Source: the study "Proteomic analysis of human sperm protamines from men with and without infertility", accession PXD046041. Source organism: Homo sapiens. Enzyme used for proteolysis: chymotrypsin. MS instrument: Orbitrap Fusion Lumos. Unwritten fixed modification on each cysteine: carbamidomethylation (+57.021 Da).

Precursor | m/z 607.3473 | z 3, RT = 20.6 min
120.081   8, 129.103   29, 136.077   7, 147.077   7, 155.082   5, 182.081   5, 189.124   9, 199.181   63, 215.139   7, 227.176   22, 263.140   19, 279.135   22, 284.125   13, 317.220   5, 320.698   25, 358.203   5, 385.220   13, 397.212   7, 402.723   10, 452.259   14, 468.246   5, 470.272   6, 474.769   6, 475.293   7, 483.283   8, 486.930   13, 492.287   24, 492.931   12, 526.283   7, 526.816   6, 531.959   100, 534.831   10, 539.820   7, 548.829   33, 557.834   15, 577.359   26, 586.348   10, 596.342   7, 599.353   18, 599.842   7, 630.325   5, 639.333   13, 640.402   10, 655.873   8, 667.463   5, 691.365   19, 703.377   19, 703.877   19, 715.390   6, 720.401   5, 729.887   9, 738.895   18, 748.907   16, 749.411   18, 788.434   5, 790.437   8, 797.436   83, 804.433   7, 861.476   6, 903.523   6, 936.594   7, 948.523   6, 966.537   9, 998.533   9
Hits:
* LLPGELAKHAVSEGTKAV: very strong, 99%
Mods: none | Calculated monoisotopic mass: 1819.0203 Da | Precursor error: -0.2 ppm | Explained intensity: 47% | Cleavage: one end was not made by the enzyme
Peak labels:
120.081   8 [none], 129.103   29 [none], 136.077   7 [none], 147.077   7 [none], 155.082   5 [none], 182.081   5 [none], 189.124   9 [y2], 199.181   63 [a2], 215.139   7 [none], 227.176   22 [b2], 263.140   19 [none], 279.135   22 [none], 284.125   13 [internal PGE], 317.220   5 [y3], 320.698   25 [none], 358.203   5 [none], 385.220   13 [none], 397.212   7 [internal LPGE], 402.723   10 [none], 452.259   14 [none], 468.246   5 [internal PGELA], 470.272   6 [none], 474.769   6 [none], 475.293   7 [y5], 483.283   8 [none], 486.930   13 [none], 492.287   24 [b5-H2O], 492.931   12 [none], 526.283   7 [none], 526.816   6 [none], 531.959   100 [y16+++], 534.831   10 [none], 539.820   7 [none], 548.829   33 [none], 557.834   15 [none], 577.359   26 [none], 586.348   10 [none], 596.342   7 [internal PGELAK], 599.353   18 [none], 599.842   7 [none], 630.325   5 [none], 639.333   13 [none], 640.402   10 [none], 655.873   8 [y13++], 667.463   5 [none], 691.365   19 [y7], 703.377   19 [none], 703.877   19 [none], 715.390   6 [none], 720.401   5 [y14++], 729.887   9 [none], 738.895   18 [none], 748.907   16 [y15++], 749.411   18 [y15++ M+1], 788.434   5 [y16-H2O++], 790.437   8 [y8], 797.436   83 [y16++], 804.433   7 [none], 861.476   6 [y9], 903.523   6 [none], 936.594   7 [none], 948.523   6 [none], 966.537   9 [none], 998.533   9 [y10]